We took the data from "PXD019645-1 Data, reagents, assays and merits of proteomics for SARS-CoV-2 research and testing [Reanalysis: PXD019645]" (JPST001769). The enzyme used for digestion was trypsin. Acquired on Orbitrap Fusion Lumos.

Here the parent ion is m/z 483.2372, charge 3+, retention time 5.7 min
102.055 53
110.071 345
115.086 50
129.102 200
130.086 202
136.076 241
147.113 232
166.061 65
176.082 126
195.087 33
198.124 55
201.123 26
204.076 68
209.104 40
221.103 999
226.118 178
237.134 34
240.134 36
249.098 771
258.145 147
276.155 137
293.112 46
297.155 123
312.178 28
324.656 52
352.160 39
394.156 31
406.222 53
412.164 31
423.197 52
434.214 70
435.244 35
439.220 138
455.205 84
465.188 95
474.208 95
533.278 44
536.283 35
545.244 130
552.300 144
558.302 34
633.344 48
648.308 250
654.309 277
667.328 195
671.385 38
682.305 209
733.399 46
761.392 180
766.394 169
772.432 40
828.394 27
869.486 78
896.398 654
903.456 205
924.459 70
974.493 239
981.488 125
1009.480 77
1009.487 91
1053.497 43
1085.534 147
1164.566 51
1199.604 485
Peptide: [Gln->pyro-Glu]-QHPQAHVDIYEK [99%]
Modifications: cyclisation to pyroglutamate on the N-terminus | Elemental formula: C65H94N18O20 | Share of listed intensity explained: 83% | Cleavages seen: 9 of 11 | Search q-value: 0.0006
Assigned peaks: 221.103 [a2]; 249.098 [b2]; 896.398 [b8]; 1199.604 [y10]; 110.071 [Imm-H]; 654.309 [a6]; 648.308 [int PQAHVD]; 136.076 [Imm-Y]; 974.493 [y8]; 147.113 [y1]; 682.305 [b6]; 903.456 [y7]; 130.086 [y1-NH3]; 129.102 [y1-H2O]; 667.328 [y5]; 226.118 [int PQ]; 766.394 [y6]; 258.145 [y2-H2O]; 1085.534 [y9-NH3]; 552.300 [y4]; 439.220 [y3]; 276.155 [y2]; 545.244 [b5]; 981.488 [a9]; 297.155 [int PQA]; 474.208 [b4]; 1009.487 [b9]; 434.214 [int HPQA]; 198.124 [int PQ-CO]; 102.055 [Imm-E]; 423.197 [int AHVD]; 293.112 [int YE]; 533.278 [int PQAHV]; 209.104 [int AH]; 352.160 [int HVD]; 237.134 [int HV]